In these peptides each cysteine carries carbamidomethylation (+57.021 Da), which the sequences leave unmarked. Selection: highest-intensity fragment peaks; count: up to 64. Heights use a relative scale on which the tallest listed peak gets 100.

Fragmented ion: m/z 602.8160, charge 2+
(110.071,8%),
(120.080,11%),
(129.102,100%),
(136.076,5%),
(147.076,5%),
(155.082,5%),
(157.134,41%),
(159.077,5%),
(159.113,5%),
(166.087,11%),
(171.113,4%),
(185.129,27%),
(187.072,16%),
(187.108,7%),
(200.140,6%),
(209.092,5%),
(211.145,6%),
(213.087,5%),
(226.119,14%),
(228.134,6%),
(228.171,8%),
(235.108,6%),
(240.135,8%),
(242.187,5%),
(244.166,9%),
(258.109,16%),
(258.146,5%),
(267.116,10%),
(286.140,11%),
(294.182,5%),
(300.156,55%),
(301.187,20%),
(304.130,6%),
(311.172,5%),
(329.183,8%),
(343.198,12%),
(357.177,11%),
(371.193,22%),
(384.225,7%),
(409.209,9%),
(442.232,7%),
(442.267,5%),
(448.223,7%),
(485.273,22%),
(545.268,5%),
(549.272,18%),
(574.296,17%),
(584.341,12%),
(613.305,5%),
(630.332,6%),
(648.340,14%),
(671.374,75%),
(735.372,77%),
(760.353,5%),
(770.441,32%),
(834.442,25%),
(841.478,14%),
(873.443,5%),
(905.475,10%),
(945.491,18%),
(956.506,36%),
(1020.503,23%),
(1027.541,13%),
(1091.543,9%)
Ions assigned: 244.166 -> y2 +PK, 301.187 -> y3 +G, 448.223 -> y4 +M(+15.99), 549.272 -> y5 +T, 648.340 -> y6 +V, 735.372 -> y7 +S, 834.442 -> y8 +V, 905.475 -> y9 +A, 1020.503 -> y10 +D, 1091.543 -> y11 +A, 185.129 -> b2 +LA, 300.156 -> b3 +D, 371.193 -> b4 +A, 129.102 -> y1-H2O, 384.225 -> y4-CH4SO, 485.273 -> y5-CH4SO, 584.341 -> y6-CH4SO, 630.332 -> y6-H2O, 671.374 -> y7-CH4SO, 770.441 -> y8-CH4SO, 409.209 -> y8-NH3^2, 841.478 -> y9-CH4SO, 956.506 -> y10-CH4SO, 1027.541 -> y11-CH4SO, 157.134 -> a2, 343.198 -> a4, 240.135 -> internal AVS-H2O, 258.109 -> internal ADA, 258.146 -> internal AVS, 286.140 -> internal DAV, 357.177 -> internal ADAV
Rank 1: LADAVSVTM(+15.99)GPK - 99%
Formula: C51H89N13O18S; Mass error: +0.4 ppm; Share of listed intensity explained: 75%; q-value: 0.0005; Protein: Chaperonin homolog Hsp-60, mitochondrial (hsp-60, P50140); Position in protein: 38-49; Taxon: Caenorhabditis elegans

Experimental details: Organism of origin: Caenorhabditis elegans. The digestion used chymotrypsin.